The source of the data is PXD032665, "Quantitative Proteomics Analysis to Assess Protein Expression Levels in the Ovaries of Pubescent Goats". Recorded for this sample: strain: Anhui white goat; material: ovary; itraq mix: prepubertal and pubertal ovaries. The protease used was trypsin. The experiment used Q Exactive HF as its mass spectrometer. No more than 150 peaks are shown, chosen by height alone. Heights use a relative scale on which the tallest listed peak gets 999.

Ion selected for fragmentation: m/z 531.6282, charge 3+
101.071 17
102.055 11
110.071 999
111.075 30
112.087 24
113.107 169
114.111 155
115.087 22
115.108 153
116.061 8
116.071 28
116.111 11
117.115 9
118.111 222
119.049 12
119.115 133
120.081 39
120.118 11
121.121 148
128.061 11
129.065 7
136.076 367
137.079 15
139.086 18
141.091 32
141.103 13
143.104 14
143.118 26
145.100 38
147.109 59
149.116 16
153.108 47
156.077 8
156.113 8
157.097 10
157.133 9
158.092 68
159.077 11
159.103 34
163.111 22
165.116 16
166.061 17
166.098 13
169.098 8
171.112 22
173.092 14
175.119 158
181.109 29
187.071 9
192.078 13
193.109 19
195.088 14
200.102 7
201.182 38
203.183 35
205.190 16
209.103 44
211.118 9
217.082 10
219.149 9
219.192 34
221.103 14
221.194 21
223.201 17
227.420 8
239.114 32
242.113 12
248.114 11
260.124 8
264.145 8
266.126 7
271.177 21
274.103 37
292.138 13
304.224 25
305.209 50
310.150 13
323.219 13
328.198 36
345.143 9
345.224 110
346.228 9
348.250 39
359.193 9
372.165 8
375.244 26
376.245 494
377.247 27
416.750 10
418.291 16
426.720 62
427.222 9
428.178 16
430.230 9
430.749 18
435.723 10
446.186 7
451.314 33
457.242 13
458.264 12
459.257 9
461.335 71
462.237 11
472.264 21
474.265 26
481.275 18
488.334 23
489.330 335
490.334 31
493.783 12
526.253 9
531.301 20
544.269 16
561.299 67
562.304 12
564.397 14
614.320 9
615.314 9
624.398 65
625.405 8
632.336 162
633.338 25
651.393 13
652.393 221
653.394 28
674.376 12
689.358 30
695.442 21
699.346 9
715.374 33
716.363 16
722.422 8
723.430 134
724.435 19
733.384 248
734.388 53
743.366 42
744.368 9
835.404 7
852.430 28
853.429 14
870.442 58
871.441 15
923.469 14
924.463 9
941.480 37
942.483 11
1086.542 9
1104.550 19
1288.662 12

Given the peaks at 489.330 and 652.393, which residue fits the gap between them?
Delta = 163.063; match: tyrosine (Y) (residue mass 163.063).

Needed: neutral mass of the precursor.
Mass (neutral) 1591.863 Da, computed as (m/z − 1.00728) × 3.

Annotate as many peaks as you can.
- 175.119: y1
- 345.224: y3
- 474.265: y4
- 561.299: y5
- 632.336: y6
- 733.384: y7
- 870.442: y8
- 435.723: y8++
- 941.480: y9
- 1104.550: y10
- 376.245: b1
- 489.330: b2
- 652.393: b3
- 723.430: b4
- 430.749: b5++
- 481.275: b6++
- 158.092: y1-NH3
- 271.177: y2-NH3
- 328.198: y3-NH3
- 457.242: y4-NH3
- 544.269: y5-NH3
- 614.320: y6-H2O
- 615.314: y6-NH3
- 715.374: y7-H2O
- 716.363: y7-NH3
- 852.430: y8-H2O
- 426.720: y8-H2O++
- 923.469: y9-H2O
- 462.237: y9-H2O++
- 1086.542: y10-H2O
- 472.264: b6-H2O++
- 348.250: a1
- 461.335: a2
- 624.398: a3
- 695.442: a4
- 143.118: int(GL-CO)
- 159.077: int(AS)
- 171.112: int(GL)
- 173.092: int(TA)
- 181.109: int(AH-CO)
- 187.071: int(EG)
- 209.103: int(AH)
- 211.118: int(HT-CO)
- 217.082: int(SE)
- 221.103: int(HT-H2O)
- 239.114: int(HT)
- 242.113: int(TAS-H2O)
- 260.124: int(TAS)
- 274.103: int(SEG)
- 292.138: int(AHT-H2O)
- 310.150: int(AHT)
- 372.165: int(YAH)
- 102.055: imm E
- 110.071: imm H
- 112.087: imm R-NH3
- 136.076: imm Y
- 113.107: reporter ion
- 114.111: reporter ion
- 115.108: reporter ion
- 116.111: reporter ion
- 117.115: reporter ion
- 118.111: reporter ion
- 119.115: reporter ion
- 120.118: reporter ion
- 121.121: reporter ion
- 111.075: imm H isotope
- 137.079: imm Y isotope
- 346.228: y3 isotope
- 377.247: b1 isotope
- 427.222: y8-H2O++ isotope
- 490.334: b2 isotope
- 562.304: y5 isotope
- 625.405: a3 isotope
- 633.338: y6 isotope
- 653.394: b3 isotope
- 724.435: b4 isotope
- 734.388: y7 isotope
- 853.429: y8-H2O isotope
- 871.441: y8 isotope
- 942.483: y9 isotope

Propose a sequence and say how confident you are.
[+304.2054]-AIYAHTASEGLR (almost certain, 99%)